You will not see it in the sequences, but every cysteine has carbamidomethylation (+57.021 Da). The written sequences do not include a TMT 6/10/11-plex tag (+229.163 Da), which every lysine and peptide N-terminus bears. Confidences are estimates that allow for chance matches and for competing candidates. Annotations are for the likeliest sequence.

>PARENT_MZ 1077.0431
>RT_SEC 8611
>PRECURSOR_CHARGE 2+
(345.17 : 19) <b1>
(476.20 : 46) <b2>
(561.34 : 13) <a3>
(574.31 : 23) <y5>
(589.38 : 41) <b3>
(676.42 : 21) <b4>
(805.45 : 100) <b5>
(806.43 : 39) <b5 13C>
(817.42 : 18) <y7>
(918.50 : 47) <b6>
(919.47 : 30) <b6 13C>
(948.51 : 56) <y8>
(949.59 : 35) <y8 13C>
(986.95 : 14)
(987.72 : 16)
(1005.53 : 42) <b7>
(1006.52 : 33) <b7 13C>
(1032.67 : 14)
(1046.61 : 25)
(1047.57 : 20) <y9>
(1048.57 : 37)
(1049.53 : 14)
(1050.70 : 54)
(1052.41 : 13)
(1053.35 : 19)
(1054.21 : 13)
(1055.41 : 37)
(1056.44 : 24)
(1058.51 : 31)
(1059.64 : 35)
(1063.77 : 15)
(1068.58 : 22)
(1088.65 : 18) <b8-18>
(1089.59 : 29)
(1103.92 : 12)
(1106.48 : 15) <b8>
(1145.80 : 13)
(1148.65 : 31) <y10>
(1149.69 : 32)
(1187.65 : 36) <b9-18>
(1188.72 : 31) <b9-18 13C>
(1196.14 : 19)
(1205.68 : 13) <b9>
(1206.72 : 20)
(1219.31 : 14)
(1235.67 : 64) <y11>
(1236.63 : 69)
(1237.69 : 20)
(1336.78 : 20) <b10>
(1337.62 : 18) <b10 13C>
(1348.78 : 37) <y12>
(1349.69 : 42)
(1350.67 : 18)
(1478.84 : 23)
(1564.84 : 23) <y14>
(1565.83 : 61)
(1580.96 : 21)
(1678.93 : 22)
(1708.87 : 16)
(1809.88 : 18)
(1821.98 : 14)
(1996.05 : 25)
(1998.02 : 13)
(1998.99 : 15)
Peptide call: DMLSELSTVMNEQITGR (very high)
Precursor error: +0.4 ppm; Bonds covered: 11 of 16; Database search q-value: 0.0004; Protein match: Dedicator of cytokinesis protein 10 (DOCK10, Q96BY6); Measured neutral mass: 2152.072 Da

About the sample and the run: The sample comes from Homo sapiens. Proteins were cut into peptides with trypsin. Spectra were acquired by CID fragmentation; the instrument was Orbitrap Fusion. MS2 resolution: low (0.5 m/z tolerance).